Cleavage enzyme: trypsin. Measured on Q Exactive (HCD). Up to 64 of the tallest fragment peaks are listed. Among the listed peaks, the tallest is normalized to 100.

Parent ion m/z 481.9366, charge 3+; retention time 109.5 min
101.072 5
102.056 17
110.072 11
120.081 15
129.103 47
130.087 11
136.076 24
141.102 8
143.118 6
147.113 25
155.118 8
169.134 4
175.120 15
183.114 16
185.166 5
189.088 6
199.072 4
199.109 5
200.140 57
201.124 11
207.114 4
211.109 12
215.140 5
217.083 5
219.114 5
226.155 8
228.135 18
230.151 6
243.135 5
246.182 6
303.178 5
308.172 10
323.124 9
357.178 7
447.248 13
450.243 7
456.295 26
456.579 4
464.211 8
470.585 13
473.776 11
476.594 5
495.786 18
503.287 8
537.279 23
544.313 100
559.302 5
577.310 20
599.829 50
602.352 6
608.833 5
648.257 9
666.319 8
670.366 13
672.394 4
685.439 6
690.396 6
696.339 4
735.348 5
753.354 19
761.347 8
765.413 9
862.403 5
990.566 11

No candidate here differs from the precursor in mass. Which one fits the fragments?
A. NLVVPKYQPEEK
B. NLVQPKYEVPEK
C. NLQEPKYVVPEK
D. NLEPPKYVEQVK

Chosen: D (NLEPPKYVEQVK). The number of matched b and y ions is 4 for A, 4 for B, 3 for C and 11 for D.

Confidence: secure
Explained peaks:
544.313,y9 2+
200.140,a2
599.829,y10-H2O 2+
129.103,y1-H2O
147.113,y1
136.076,imm. Y
495.786,y8 2+
228.135,b2
102.056,imm. E
211.109,b2-NH3
130.087,y1-NH3
990.566,y8
765.413,y6
226.155,PK internal
503.287,y4
357.178,b3
246.182,y2
602.352,y5
608.833,y10 2+
215.140,LE-CO internal
101.072,imm. Q
243.135,LE internal